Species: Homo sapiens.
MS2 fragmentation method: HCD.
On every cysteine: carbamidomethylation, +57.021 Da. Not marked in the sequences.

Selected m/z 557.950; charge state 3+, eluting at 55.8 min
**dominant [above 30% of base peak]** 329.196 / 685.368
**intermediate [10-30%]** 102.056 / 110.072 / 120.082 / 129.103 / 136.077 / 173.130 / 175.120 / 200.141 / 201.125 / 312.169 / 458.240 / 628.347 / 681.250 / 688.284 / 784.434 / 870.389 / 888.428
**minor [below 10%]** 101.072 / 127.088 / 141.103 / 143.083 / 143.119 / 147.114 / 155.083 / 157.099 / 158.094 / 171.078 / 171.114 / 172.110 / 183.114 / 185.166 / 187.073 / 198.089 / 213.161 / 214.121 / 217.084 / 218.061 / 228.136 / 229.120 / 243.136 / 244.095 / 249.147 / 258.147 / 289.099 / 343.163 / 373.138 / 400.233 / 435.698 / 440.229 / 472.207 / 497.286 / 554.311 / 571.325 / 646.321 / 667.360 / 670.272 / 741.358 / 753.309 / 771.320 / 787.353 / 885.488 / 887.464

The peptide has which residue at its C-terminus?
Arginine (R)

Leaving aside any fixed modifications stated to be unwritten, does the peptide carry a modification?
No, nothing to report.

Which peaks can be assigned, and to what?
{"102.06": "E immonium", "127.09": "internal PG-CO", "129.10": "a2", "143.12": "internal GL-CO", "155.08": "internal PG", "157.10": "b2", "158.09": "y1-NH3", "171.11": "internal GL", "173.13": "internal VT-CO", "175.12": "y1", "183.11": "internal VT-H2O", "187.07": "internal GE", "201.13": "internal VT", "214.12": "b3", "217.08": "internal ES", "228.14": "internal GGL", "229.12": "internal EV", "243.14": "internal LE", "244.10": "internal GGE", "258.15": "internal TVG", "312.17": "y3-NH3", "329.20": "y3", "343.16": "b4", "373.14": "internal GGEE", "440.23": "y4-H2O", "458.24": "y4", "472.21": "b5", "571.33": "y5", "628.35": "y6", "667.36": "y7-H2O", "670.27": "b7-H2O", "685.37": "y7", "688.28": "b7", "784.43": "y8", "787.35": "b8", "870.39": "b9-H2O", "885.49": "y9"}

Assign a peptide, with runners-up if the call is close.
VGGEESEVTVGGLEPGR
Conf.: 90%